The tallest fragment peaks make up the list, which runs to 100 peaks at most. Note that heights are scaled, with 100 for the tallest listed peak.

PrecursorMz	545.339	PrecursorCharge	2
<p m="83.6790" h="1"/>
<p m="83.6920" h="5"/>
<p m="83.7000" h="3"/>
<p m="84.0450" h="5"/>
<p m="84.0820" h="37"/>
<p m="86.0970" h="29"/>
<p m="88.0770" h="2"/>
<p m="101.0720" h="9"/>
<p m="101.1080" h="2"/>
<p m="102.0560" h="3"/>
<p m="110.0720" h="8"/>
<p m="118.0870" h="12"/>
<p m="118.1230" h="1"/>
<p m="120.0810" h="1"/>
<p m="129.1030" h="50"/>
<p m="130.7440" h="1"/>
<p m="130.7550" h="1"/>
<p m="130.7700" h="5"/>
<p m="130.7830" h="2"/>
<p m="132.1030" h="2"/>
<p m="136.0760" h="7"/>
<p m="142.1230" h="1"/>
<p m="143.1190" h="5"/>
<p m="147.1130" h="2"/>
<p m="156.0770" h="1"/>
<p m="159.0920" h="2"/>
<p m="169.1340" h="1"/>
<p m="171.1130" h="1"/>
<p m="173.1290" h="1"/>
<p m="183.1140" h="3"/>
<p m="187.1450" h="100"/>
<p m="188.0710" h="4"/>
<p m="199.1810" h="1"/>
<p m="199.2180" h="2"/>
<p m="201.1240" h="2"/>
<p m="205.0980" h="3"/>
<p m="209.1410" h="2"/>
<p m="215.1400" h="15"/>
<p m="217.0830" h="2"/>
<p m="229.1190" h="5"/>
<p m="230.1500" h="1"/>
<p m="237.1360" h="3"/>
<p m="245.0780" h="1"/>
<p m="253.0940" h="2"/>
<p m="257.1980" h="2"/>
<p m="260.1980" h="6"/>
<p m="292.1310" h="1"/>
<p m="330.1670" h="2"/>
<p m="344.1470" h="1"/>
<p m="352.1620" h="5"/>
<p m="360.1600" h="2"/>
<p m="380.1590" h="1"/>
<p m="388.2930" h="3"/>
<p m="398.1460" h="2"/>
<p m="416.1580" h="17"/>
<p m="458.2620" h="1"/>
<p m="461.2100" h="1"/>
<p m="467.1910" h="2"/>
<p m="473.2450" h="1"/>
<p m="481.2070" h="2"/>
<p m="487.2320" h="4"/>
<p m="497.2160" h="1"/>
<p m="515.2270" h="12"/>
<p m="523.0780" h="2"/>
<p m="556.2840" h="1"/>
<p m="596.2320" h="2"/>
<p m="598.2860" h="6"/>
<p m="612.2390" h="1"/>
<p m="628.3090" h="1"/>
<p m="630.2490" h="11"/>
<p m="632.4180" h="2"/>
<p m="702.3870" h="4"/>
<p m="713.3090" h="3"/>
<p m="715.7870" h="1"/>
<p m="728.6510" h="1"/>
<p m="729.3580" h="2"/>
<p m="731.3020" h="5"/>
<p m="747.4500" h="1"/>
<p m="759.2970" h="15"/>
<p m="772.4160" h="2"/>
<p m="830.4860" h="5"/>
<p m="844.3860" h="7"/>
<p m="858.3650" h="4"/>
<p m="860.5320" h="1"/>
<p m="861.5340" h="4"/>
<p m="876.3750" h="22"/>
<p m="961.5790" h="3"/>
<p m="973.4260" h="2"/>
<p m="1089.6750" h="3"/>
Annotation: y1 +I = 132.10, y2 +K = 260.20, y3 +K = 388.29, y5 +MI = 632.42, y6 +D = 747.45, y7 +L = 860.53, y8 +T = 961.58, b2 +KT = 230.15, b4 +LD = 458.26, b6 +MI = 702.39, b7 +K = 830.49, a1 = 101.11, parent = 1089.68, K-NH3 immonium = 84.08, L/I immonium = 86.10
Candidate sequences:
  KTLDMIKKI - 90%
Chemical formula: C49H92N12O13S
Calculated mass: 1088.6628 Da
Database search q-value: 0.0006
Observed mass: 1088.663 Da

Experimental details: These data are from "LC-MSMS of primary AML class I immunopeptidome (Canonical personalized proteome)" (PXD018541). Origin (species): Homo sapiens. Protease: none. Instrument | Q Exactive HF.